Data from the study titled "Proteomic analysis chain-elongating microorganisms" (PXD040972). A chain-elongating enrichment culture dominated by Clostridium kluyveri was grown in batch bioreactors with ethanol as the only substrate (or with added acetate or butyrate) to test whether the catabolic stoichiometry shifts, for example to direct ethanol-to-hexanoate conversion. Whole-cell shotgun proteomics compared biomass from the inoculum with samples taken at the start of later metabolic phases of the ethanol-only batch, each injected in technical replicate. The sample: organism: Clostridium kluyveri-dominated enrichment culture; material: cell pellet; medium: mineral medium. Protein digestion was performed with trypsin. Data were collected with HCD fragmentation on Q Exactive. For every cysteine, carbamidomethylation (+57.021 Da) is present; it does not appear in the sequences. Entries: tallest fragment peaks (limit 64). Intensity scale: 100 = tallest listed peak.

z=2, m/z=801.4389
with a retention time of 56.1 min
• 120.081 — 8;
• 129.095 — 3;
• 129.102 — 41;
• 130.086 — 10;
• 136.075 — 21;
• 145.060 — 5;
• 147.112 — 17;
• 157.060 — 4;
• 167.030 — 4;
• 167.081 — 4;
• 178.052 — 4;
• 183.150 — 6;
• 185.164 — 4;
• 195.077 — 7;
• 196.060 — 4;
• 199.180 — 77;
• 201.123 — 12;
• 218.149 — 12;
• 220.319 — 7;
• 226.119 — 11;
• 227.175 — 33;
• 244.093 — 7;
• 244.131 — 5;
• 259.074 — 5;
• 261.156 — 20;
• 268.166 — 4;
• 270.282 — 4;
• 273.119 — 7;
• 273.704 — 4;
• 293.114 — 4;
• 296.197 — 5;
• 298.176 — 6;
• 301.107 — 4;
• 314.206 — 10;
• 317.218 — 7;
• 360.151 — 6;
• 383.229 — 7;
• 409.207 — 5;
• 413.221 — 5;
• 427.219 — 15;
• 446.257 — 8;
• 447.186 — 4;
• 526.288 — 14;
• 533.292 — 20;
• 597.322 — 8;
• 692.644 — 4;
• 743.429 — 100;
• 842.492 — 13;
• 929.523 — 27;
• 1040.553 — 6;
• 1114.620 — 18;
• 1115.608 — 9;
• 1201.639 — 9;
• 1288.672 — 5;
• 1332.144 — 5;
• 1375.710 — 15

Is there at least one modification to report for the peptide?
No modification to report.

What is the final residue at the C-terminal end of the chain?
K = lysine.

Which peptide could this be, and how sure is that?
IISSSGQSVPISEVAK, very high

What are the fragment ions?
mz,ion
129.10,y1-H2O
130.09,y1-NH3
145.06,internal SG
147.11,y1
199.18,a2
201.12,y2-NH3
218.15,y2
227.18,b2
273.12,internal SGQ
296.20,b3-H2O
298.18,internal PIS
314.21,b3
317.22,y3
360.15,internal SSGQ
383.23,b4-H2O
427.22,internal PISE
446.26,y4
526.29,internal PISEV
533.29,y5
597.32,internal PISEVA
743.43,y7
842.49,y8
929.52,y9
1040.55,y10-NH3
1201.64,y12
1288.67,y13
1375.71,y14

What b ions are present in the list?
b2 and b3.

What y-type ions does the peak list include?
y1, y2, y3, y4, y5, y7, y8, y9, y12, y13 and y14.

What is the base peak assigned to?
It is y7 at m/z 743.429: the last 7 residues (PISEVAK), charge 1+.

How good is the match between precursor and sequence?
The deviation from the calculated m/z of 801.4409 is -2.5 ppm.